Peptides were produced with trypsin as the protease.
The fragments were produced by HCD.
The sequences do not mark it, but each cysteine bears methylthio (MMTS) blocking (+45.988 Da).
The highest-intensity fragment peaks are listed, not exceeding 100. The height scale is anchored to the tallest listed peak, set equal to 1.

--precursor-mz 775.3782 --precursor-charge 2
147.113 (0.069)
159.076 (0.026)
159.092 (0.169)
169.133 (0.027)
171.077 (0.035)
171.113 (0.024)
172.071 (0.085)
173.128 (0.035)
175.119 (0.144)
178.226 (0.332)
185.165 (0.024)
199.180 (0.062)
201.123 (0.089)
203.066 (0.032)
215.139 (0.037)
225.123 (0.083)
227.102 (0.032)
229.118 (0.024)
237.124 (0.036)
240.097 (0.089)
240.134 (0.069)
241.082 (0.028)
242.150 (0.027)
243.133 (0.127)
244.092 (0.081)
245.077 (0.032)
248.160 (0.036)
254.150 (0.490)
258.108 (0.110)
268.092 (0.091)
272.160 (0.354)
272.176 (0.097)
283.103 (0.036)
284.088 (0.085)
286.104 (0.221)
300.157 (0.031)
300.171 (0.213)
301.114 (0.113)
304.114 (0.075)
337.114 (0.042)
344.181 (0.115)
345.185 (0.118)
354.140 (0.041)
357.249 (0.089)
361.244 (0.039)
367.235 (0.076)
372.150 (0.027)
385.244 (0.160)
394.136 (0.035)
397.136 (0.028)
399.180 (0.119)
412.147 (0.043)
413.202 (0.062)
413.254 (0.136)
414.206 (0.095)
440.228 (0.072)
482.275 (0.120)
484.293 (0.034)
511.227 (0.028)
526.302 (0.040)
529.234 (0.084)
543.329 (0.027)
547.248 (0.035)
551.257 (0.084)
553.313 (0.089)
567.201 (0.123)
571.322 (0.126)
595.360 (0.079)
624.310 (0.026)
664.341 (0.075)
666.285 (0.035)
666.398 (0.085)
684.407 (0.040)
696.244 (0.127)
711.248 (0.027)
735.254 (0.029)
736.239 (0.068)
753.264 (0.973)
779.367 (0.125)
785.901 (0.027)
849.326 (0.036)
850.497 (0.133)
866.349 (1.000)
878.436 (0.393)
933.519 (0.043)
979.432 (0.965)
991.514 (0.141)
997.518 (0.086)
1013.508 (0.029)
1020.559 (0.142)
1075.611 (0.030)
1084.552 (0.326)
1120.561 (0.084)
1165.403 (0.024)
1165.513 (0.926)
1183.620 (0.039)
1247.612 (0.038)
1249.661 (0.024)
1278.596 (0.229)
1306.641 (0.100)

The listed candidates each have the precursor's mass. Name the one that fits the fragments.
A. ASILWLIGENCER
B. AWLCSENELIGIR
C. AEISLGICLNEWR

Candidate A: ASILWLIGENCER. Matches among the b and y ions: 13 for A, 1 for B and 3 for C.

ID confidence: 99%
What each peak is: b2 (159.076) | immonium W (159.092) | int(IG) (171.113) | int(SI-CO) (173.128) | y1 (175.119) | int(SI) (201.123) | int(EN) (244.092) | b3-H2O (254.150) | b3 (272.160) | int(LW-CO) (272.176) | int(GEN-H2O) (283.103) | int(IGE) (300.157) | int(LW) (300.171) | int(GEN) (301.114) | a4 (357.249) | b4-H2O (367.235) | b4 (385.244) | int(ILW) (413.254) | a5 (543.329) | b5-H2O (553.313) | y4 (567.201) | b5 (571.322) | b6-H2O (666.398) | b6 (684.407) | y5 (696.244) | y6-H2O (735.254) | y6-NH3 (736.239) | y6 (753.264) | y7-NH3 (849.326) | y7 (866.349) | y8 (979.432) | y9 (1165.513) | y10 (1278.596)